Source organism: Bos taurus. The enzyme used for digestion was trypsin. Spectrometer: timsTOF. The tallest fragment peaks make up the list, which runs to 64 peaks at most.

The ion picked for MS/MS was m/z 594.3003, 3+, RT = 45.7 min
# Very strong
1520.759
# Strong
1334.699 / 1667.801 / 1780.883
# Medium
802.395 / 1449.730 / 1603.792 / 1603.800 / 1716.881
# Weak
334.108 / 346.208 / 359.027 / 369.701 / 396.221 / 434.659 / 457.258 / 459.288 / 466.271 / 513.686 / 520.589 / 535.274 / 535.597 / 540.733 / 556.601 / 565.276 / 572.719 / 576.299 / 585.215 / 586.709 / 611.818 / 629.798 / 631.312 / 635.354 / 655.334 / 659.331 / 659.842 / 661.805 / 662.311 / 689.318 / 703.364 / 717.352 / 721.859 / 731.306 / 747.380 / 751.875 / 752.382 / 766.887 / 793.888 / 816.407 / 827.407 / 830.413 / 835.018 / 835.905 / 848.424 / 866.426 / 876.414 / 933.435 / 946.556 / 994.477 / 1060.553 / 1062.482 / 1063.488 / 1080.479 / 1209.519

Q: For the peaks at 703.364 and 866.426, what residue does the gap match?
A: Gap 163.062: tyrosine (Y), residue mass 163.063.

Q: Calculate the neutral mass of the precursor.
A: Taking the proton mass 1.00728 off the m/z and then multiplying by 3 gives 1779.879 Da.

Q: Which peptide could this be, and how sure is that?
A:
1. IM[Oxidation]ADIRAQYDELAQK [firm]

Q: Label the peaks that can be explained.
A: 346.208 (y3) | 459.288 (y4) | 703.364 (y6) | 866.426 (y7) | 994.477 (y8) | 1334.699 (y11) | 1449.730 (y12) | 1520.759 (y13) | 1667.801 (y14) | 556.601 (y14(3+)) | 661.805 (b11(2+)) | 848.424 (y7-H2O) | 659.331 (y11-NH3(2+)) | 751.875 (y13-H2O(2+)) | 752.382 (y13-NH3(2+)) | 1603.800 (y14-CH4SO) | 1780.883 (parent) | 334.108 (internal-M[Oxidation]AD) | 662.311 (b11(2+) M+1)